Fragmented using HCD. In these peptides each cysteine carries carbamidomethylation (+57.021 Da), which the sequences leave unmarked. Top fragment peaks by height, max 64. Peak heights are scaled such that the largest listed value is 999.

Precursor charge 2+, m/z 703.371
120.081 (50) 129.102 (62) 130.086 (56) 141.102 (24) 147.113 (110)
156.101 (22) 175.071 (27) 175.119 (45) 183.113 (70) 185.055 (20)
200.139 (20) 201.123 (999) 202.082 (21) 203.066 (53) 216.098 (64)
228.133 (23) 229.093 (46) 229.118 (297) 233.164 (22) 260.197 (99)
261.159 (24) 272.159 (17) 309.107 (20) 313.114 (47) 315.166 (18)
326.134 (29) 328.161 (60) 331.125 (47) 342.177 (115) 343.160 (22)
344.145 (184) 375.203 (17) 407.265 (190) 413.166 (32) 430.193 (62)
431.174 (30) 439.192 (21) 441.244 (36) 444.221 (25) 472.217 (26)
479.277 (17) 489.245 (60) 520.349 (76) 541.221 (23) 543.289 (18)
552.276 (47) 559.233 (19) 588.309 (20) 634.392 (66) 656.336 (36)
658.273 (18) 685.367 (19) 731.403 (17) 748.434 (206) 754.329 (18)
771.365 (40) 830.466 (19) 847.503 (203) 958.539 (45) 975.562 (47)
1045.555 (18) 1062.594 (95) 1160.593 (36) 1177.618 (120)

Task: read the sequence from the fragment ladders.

In neutral form, the 2+ precursor at m/z 703.371 has a mass of 1404.727 Da.

Reading from the C-terminal end, the y series starts at water plus a proton (19.018):
y1 147.113: +128.095 = K
y2 260.197: +113.084 = L/I
y3 407.265: +147.068 = F
y4 520.349: +113.084 = L/I
y5 634.392: +114.043 = N
y6 748.434: +114.042 = N
y7 847.503: +99.069 = V
y8 975.562: +128.059 = Q
y9 1062.594: +87.032 = S
y10 1177.618: +115.024 = D
Remainder from the last y ion to MH+: 228.12 = a gap, perhaps D + L/I, or E + V

b series from the N-terminal end, starting value H+ (1.007):
b2 229.118: +228.111 = a gap, perhaps D + L/I, or E + V, or M + P
b3 344.145: +115.027 = D
b4 431.174: +87.029 = S
b5 559.233: +128.059 = Q

Sequence with mass gaps: [228.111]DSQVNNLFLK. L is written for L/I.

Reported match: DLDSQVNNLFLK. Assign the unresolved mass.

Gap 228.111 -> DL (228.111)
Calculated mass 1404.725 Da; observed 1404.727 Da.

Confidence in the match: 99%
Fragment annotation:
147.113  y1 +K
260.197  y2 +L
407.265  y3 +F
520.349  y4 +L
634.392  y5 +N
748.434  y6 +N
847.503  y7 +V
975.562  y8 +Q
1062.594  y9 +S
1177.618  y10 +D
229.118  b2 +DL
344.145  b3 +D
431.174  b4 +S
559.233  b5 +Q
129.102  y1-18
130.086  y1-17
731.403  y6-17
958.539  y8-17
1160.593  y10-17
326.134  b3-18
413.166  b4-18
541.221  b5-18
754.329  b7-18
201.123  a2
175.071  DS-28 internal
185.055  DS-18 internal
200.139  QV-28 internal
203.066  DS internal
216.098  SQ internal
228.133  QV internal
229.093  NN internal
233.164  LF-28 internal
261.159  LF internal
313.114  DSQ-18 internal
315.166  SQV internal
328.161  VNN internal
331.125  DSQ internal
342.177  QVN internal
375.203  NLF internal
430.193  DSQV internal
441.244  VNNL internal
489.245  NNLF internal
120.081  imm. F